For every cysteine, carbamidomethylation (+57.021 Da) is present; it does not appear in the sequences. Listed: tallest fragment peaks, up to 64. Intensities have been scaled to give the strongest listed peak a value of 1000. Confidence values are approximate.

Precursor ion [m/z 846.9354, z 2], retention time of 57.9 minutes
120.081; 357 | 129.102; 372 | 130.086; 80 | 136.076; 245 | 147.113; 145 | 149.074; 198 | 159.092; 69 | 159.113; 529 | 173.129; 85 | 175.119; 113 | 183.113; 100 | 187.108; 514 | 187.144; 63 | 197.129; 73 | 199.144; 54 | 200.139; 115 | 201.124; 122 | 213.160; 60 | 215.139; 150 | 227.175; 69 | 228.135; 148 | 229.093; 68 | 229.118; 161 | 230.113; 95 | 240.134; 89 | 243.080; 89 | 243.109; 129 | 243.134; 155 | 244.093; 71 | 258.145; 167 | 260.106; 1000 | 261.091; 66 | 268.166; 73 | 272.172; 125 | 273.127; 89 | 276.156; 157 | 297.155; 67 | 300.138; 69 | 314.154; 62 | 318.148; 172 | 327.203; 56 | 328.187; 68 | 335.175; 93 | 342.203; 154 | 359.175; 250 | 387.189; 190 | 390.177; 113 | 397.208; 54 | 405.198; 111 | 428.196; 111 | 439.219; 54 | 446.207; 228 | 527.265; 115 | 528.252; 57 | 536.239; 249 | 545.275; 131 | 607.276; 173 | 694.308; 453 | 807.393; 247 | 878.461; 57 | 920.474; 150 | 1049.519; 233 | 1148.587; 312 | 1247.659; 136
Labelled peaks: 260.106 [internal-MQ]; 159.113 [a(2)]; 187.108 [b(2)]; 694.308 [y(6)]; 129.102 [y(1)-H2O]; 1148.587 [y(10)]; 359.175 [internal-VMQ]; 536.239 [y(4)]; 807.393 [y(7)]; 1049.519 [y(9)]; 446.207 [b(4)]; 387.189 [y(3)-H2O]; 607.276 [y(5)]; 318.148 [b(3)]; 258.145 [y(2)-H2O]; 229.118 [internal-VE]; 276.156 [y(2)]; 243.134 [internal-EL]; 342.203 [internal-VEL]; 215.139 [internal-EL-CO]; 920.474 [y(8)]; 228.135 [internal-QV]; 147.113 [y(1)]; 1247.659 [y(11)]; 545.275 [b(5)]; 201.124 [internal-IS]; 200.139 [internal-QV-CO]; 527.265 [b(5)-H2O]; 405.198 [y(3)]; 428.196 [b(4)-H2O]; 183.113 [internal-IS-H2O]; 243.080 [internal-ME-H2O]; 173.129 [internal-IS-CO]; 130.086 [y(1)-NH3]; 300.138 [b(3)-H2O]; 227.175 [internal-LI]; 328.187 [internal-VVE]; 261.091 [internal-ME]; 528.252 [b(5)-NH3]; 327.203 [internal-QVV]; 199.144 [internal-VV]
Candidate peptides:
1. SVMQVVELISAMEEK (confident)
Mods: none
Formula: C72H125N17O25S2
Precursor mass error: +5.2 ppm
Explained intensity: 77%
Bonds covered: 13 of 14
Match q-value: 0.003
Protein match: Large ribosomal subunit protein bL12 (rplL, A0A191W0Z4)
Protein positions: 16-30
Observed mass: 1691.856 Da

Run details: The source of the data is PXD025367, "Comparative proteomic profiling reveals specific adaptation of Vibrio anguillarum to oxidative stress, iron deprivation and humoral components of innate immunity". Sample origin: Vibrio anguillarum. Enzyme used for proteolysis: trypsin. The instrument was Q Exactive, and the fragmentation method was HCD.